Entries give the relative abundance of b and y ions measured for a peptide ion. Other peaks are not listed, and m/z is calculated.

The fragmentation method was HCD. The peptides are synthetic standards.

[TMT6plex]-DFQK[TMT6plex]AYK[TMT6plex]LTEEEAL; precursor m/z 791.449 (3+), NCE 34
132.102	45	y1
203.139	34	y2
332.182	2	y3
345.197	100	b1
489.295	40	b4 2+
492.266	19	b2
524.813	32	b5 2+
606.345	23	b6 2+
620.324	21	b3
784.974	23	b7 2+
841.516	11	b8 2+
877.011	4	y11 2+
892.040	4	b9 2+
941.040	2	y12 2+
956.561	11	b10 2+
977.582	6	b4
1014.575	13	y13 2+
1021.082	15	b11 2+
1048.619	6	b5
1085.604	15	b12 2+
1161.656	4	y8
1211.682	4	b6
1324.720	6	y9
1395.757	6	y10

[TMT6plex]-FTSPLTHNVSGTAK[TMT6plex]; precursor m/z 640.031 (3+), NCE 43
376.276	62	y1
377.239	27	b1
447.313	26	y2
478.286	32	b2
507.285	10	b7 2+
564.306	10	b8 2+
565.318	100	b3
605.382	27	y4
692.414	55	y5
771.428	6	y13 2+
775.455	62	b5
791.482	15	y6
876.503	43	b6
905.525	16	y7

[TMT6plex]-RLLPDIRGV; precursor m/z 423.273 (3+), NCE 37
118.086	4	y1
175.108	4	y2
193.639	23	b1 2+
250.181	6	b2 2+
306.723	8	b3 2+
328.690	8	y6 2+
331.209	5	y3
355.250	5	b4 2+
386.271	3	b1
412.763	100	b5 2+
444.293	74	y4
469.305	4	b6 2+
499.355	2	b2
559.320	15	y5
612.439	2	b3
656.373	27	y6
769.457	2	y7
824.519	3	b5
882.541	2	y8

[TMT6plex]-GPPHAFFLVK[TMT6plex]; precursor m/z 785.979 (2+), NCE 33
287.192	43	b1
345.200	8	b5 2+
376.276	62	y1
384.244	16	b2
418.734	7	b6 2+
475.344	28	y2
492.269	16	b7 2+
545.834	11	y7 2+
548.811	5	b8 2+
588.428	17	y3
618.356	26	b4
642.887	100	y9 2+
689.393	25	b5
735.497	25	y4
836.462	22	b6
882.565	32	y5
953.602	30	y6
983.530	19	b7
1090.661	8	y7
1096.614	19	b8
1187.714	19	y8
1195.682	19	b9
1284.767	17	y9

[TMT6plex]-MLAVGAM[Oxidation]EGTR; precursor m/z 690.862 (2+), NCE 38
175.119	60	y1
276.167	6	y2
333.188	60	y3
361.211	100	b1
462.231	14	y4
474.295	46	b2
545.332	54	b3
644.400	26	b4
701.422	22	b5
737.325	2	y7
772.459	18	b6
1020.514	2	y10

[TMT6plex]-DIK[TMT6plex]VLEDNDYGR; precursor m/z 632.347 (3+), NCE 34
175.119	13	y1
232.140	3	y2
345.197	15	b1
395.204	85	y3
408.273	10	b3 2+
457.807	18	b4 2+
510.231	1	y4
514.349	17	b5 2+
578.871	15	b6 2+
624.274	27	y5
636.384	45	b7 2+
693.406	8	b8 2+
719.380	6	y10 2+
739.301	6	y6
750.919	100	b9 2+
775.922	15	y11 2+
832.451	4	b10 2+
860.962	12	b11 2+
868.343	5	y7
981.427	5	y8
1080.496	3	y9

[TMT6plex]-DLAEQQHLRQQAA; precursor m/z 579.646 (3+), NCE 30
161.092	27	y2
289.151	5	y3
345.197	18	b1
412.230	64	y7 2+
458.281	23	b2
476.260	9	y8 2+
529.318	82	b3
540.289	18	y9 2+
573.310	95	y5
582.814	41	b8 2+
658.361	100	b4
660.865	45	b9 2+
686.394	86	y6
696.871	5	y12 2+
724.894	41	b10 2+
786.419	45	b5
788.923	50	b11 2+
823.453	64	y7
824.442	32	b12 2+
914.478	45	b6
951.512	14	y8

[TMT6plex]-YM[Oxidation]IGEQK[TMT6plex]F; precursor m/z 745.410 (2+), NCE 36
393.234	93	b1
523.344	45	y2
540.269	36	b2
651.403	55	y3
653.353	10	b3
662.870	13	b7 2+
710.374	6	b4
780.445	20	y4
837.467	100	y5
839.417	13	b5
950.551	55	y6
967.476	7	b6
1097.586	7	y7

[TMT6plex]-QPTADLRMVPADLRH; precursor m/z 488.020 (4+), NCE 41
156.077	55	y1
213.135	23	y3 2+
270.648	2	y4 2+
312.178	16	y2
354.693	8	y6 2+
358.229	100	b1
403.229	21	y10 3+
404.227	3	y7 2+
425.262	63	y3
455.282	2	b2
506.293	73	b7 2+
540.289	32	y4
556.329	7	b3
571.813	30	b8 2+
604.340	6	y10 2+
611.326	21	y5
621.347	17	b9 2+
627.366	4	b4
697.372	2	y12 2+
705.392	1	b11 2+
708.379	15	y6
742.393	36	b5
762.906	3	b12 2+
855.477	4	b6

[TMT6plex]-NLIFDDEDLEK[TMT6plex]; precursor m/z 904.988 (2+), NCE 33
344.213	77	b1
376.276	71	y1
457.297	100	b2
505.318	23	y2
570.381	79	b3
618.402	72	y3
717.450	20	b4
733.429	14	y4
832.477	37	b5
862.472	30	y5
947.504	26	b6
977.499	33	y6
1076.546	6	b7
1092.526	13	y7
1191.573	21	b8
1239.594	27	y8
1304.657	4	b9
1352.678	8	y9
1433.700	5	b10
1465.762	4	y10

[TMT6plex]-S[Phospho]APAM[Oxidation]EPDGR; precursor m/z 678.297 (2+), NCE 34
175.119	10	y1
232.140	100	y2
287.135	2	y5 2+
397.169	23	b1
444.220	33	y4
468.206	8	b2
573.263	4	y5
636.296	6	b4
783.331	2	b5
888.388	11	y8
912.374	7	b6
959.425	9	y9
1124.453	5	b8

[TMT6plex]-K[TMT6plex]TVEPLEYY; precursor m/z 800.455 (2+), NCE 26
182.081	2	y1
345.145	7	y2
458.797	15	b4 2+
474.187	1	y3
507.323	5	b5 2+
563.865	20	b6 2+
587.428	2	b1
628.387	100	b7 2+
684.324	11	y5
688.476	1	b2
709.918	64	b8 2+
787.544	5	b3
813.367	2	y6
916.587	24	b4
1126.724	7	b6
1255.766	15	b7